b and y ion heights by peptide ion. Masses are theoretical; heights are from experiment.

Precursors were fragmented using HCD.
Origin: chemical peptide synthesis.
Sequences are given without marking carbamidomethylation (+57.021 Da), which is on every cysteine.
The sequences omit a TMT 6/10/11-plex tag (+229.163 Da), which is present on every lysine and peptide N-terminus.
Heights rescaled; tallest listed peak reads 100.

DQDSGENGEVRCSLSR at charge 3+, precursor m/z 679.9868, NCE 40
175.119	100	y1
262.151	16	y2
345.197	50	b1
375.235	11	y3
389.703	3	y6++
439.237	90	y7++
462.267	21	y4
473.256	24	b2
532.269	81	y9++
588.283	98	b3
589.291	44	y10++
622.298	56	y5
675.315	32	b4
682.323	6	y12++
708.831	10	b11++
725.839	65	y13++
732.336	50	b5
783.352	8	y14++
832.363	15	b13++
847.382	32	y15++
861.379	52	b6
888.905	5	b14++
932.421	21	b15++
975.422	11	b7
1032.443	13	b8
1161.486	31	b9
1260.554	3	b10

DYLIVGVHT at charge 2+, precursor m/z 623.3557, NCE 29
120.066	1	y1
257.124	100	y2
345.197	16	b1
356.193	5	y3
413.214	13	y4
508.260	5	b2
512.283	8	y5
563.827	63	b8++
621.345	24	b3
625.367	2	y6
734.429	37	b4
833.497	26	b5
890.518	79	b6
901.514	4	y8
989.587	98	b7

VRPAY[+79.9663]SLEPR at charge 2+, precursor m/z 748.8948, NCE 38
175.119	14	y1
272.172	100	y2
329.239	4	b1
401.214	2	y3
485.340	10	b2
492.249	2	b6++
548.791	2	b7++
584.779	2	y9++
613.313	6	b8++
661.839	2	b9++
1012.450	6	y8
1096.575	2	b7
1225.618	13	b8

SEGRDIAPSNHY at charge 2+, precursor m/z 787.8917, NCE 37
317.202	12	b1
319.140	54	y2
433.183	8	y3
446.245	13	b2
520.215	8	y4
571.804	14	b9++
617.268	40	y5
628.825	66	b10++
659.367	10	b4
688.305	11	y6
697.355	51	b11++
774.394	51	b5
801.389	12	y7
887.478	11	b6
958.516	42	b7
1129.538	20	y10
1142.600	16	b9
1256.643	100	b10

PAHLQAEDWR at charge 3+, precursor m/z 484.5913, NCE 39
175.119	15	y1
268.163	47	b3++
324.705	8	b4++
327.223	1	b1
361.198	100	y2
388.734	15	b5++
398.260	72	b2
424.253	4	b6++
476.225	4	y3
488.774	1	b7++
535.319	39	b3
546.288	2	b8++
605.268	2	y4
648.403	6	b4
676.305	10	y5
804.363	7	y6
917.448	3	y7

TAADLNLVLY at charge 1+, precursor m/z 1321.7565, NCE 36
331.218	18	b1
402.255	20	b2
473.292	14	b3
588.319	100	b4
701.403	23	b5
815.446	71	b6
928.530	21	b7
1027.599	6	b8

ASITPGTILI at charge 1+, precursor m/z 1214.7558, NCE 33
245.186	1	y2
301.207	12	b1
388.239	27	b2
501.323	47	b3
602.371	100	b4
613.392	21	y6
714.440	6	y7
756.445	8	b6
857.493	28	b7
970.577	23	b8
1083.661	17	b9

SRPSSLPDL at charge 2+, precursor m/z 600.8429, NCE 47
132.102	15	y1
247.129	53	y2
317.202	40	b1
329.198	30	b4++
344.182	89	y3
372.714	100	b5++
429.256	15	b6++
473.303	47	b2
477.782	13	b7++
535.296	47	b8++
544.298	60	y5
657.388	23	b4
744.420	57	b5
857.504	17	b6

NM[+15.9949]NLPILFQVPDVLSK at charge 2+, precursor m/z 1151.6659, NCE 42
344.213	61	b1
376.276	51	y1
463.308	75	y2
491.249	18	b2
576.392	43	y3
605.291	43	b3
675.460	50	y4
718.376	32	b4
790.487	7	y5
815.428	3	b5
887.540	100	y6
928.512	11	b6
986.608	14	y7
1041.596	6	b7
1114.667	6	y8
1188.665	3	b8
1261.735	4	y9
1316.723	1	b9
1374.819	3	y10
1584.956	1	y12

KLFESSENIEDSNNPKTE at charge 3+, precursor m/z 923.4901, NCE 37
148.060	3	y1
249.108	3	y2
294.218	7	b1++
350.760	8	b2++
352.213	3	y4++
424.294	12	b3++
488.815	25	b4++
532.331	20	b5++
575.847	21	b6++
587.428	22	b1
606.366	9	y3
640.369	57	b7++
697.390	100	b8++
700.512	8	b2
703.419	86	y4
753.932	14	b9++
817.462	16	y5
818.453	14	b10++
847.581	6	b3
875.967	12	b11++
919.483	3	b12++
931.505	6	y6
976.623	8	b4
1018.537	12	y7
1063.655	5	b5
1133.564	9	y8
1150.687	3	b6
1262.606	8	y9
1279.730	6	b7
1375.690	2	y10
1393.773	10	b8

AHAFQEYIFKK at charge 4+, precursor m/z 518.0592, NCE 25
219.637	10	b2++
255.155	25	b3++
301.207	2	b1
328.690	28	b4++
331.900	2	y4+++
367.270	13	y2++
376.276	7	y1
386.255	2	y5+++
392.719	59	b5++
438.266	24	b2
440.805	66	y3++
457.240	69	b6++
471.955	8	y7+++
497.347	65	y4++
509.303	40	b3
520.978	4	y8+++
538.772	28	b7++
565.320	2	b10+++
578.878	93	y5++
595.314	5	b8++
643.400	100	y6++
656.372	29	b4
707.429	67	y7++
780.963	8	y8++
784.430	4	b5
816.482	1	y9++
913.473	5	b6
1076.536	2	b7

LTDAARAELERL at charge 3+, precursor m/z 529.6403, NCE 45
132.102	7	y1
288.203	18	y2
343.254	34	b1
417.246	27	y3
429.256	9	b6++
444.302	10	b2
464.774	4	b7++
514.796	18	y9++
559.329	100	b3
585.838	10	b9++
622.833	8	y11++
630.366	35	b4
650.359	13	b10++
659.372	34	y5
701.403	13	b5
730.409	21	y6